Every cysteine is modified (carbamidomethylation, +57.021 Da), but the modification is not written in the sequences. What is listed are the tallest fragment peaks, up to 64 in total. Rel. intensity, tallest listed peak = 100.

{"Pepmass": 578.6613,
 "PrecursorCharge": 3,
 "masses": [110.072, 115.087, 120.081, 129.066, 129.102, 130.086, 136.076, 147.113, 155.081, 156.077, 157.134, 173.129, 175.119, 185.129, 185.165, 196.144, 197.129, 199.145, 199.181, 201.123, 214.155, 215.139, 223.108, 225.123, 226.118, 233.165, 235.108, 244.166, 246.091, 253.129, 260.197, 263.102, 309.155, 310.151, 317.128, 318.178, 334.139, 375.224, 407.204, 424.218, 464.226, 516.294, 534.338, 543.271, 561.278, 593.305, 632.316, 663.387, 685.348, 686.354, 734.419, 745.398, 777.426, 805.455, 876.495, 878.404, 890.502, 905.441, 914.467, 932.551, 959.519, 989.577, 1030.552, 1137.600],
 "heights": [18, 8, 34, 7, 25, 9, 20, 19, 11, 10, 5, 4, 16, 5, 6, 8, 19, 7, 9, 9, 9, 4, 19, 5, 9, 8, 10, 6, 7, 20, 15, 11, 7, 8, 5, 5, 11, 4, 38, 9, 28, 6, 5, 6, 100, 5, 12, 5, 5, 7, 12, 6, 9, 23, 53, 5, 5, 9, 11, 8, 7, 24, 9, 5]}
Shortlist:
- VLALHEAAALLAPGPGPH, firm
Molecular formula: C80H128N22O21
Theoretical neutral mass: 1732.9624 Da
Precursor mass error: -0.2 ppm
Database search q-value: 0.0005
Protein's organism: Spodoptera frugiperda
Observed mass: 1732.962 Da
Marked peaks: 561.278 = y6 | 876.495 = b9 | 407.204 = y4 | 464.226 = y5 | 989.577 = b10 | 805.455 = b8 | 253.129 = y2 | 110.072 = Imm-H | 632.316 = y7 | 734.419 = b7 | 155.081 = PG internal | 156.077 = y1 | 226.118 = APG internal | 310.151 = y3 | 309.155 = PGPG internal | 185.165 = a2 | 745.398 = y8 | 663.387 = b6 | 157.134 = LA-CO internal | 185.129 = LA internal | 534.338 = b5

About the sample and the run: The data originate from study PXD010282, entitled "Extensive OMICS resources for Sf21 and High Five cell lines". Organisms in this study: Spodoptera frugiperda and Trichoplusia ni. Experimental condition: strain: Sf21; material: cells; extract: tryptic peptides, high pH reversed-phase prefractionated; method: MaxQuant Andromeda peak list, HCD FTMS. Protein cleavage by trypsin. Fragment m/z values are singly charged equivalents where a charge could be assigned, and as recorded otherwise.